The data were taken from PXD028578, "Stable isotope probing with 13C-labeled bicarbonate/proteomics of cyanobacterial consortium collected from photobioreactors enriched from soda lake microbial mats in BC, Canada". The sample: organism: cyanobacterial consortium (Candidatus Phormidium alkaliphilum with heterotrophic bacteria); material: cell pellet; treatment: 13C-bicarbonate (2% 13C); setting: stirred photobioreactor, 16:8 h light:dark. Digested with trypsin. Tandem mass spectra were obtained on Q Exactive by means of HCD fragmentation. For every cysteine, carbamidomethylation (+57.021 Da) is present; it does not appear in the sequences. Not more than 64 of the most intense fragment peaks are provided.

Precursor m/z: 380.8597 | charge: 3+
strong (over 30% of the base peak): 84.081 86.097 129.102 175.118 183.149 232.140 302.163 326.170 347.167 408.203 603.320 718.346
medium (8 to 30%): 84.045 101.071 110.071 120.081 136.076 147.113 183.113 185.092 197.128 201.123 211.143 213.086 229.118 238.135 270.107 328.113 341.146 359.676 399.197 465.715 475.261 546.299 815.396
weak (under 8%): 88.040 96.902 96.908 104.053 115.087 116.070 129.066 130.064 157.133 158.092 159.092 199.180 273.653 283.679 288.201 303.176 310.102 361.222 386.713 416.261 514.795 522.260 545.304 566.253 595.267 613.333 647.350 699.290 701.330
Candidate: PLDPDGAKDGR
Conf.: almost certain
Alternative assignments: nothing close
Elemental formula: C47H77N15O18
Theoretical neutral mass: 1139.5571 Da
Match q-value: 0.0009
Precursor neutral mass: 1139.557 Da
Termini: one end was not made by the enzyme
Residues the ladder does not order: none
Fragment ions:
| m/z | ion |
|---|---|
| 84.081 | imm(K-NH3) |
| 86.097 | imm(L/I) |
| 88.040 | imm(D) |
| 101.071 | GA-CO internal |
| 129.066 | GA internal |
| 158.092 | y1-NH3 |
| 175.118 | y1 |
| 183.149 | a2 |
| 185.092 | DP-CO internal |
| 201.123 | LD-CO internal |
| 211.143 | b2 |
| 213.086 | DP internal |
| 229.118 | LD internal |
| 232.140 | y2 |
| 238.135 | y4++ |
| 270.107 | PDG internal |
| 273.653 | y5++ |
| 302.163 | y6++ |
| 326.170 | b3 |
| 328.113 | DPD internal |
| 341.146 | PDGA internal |
| 347.167 | y3 |
| 359.676 | y7++ |
| 399.197 | y8-H2O++ |
| 408.203 | y8++ |
| 465.715 | y9++ |
| 475.261 | y4 |
| 522.260 | y10++ |
| 546.299 | y5 |
| 595.267 | b6 |
| 603.320 | y6 |
| 718.346 | y7 |
| 815.396 | y8 |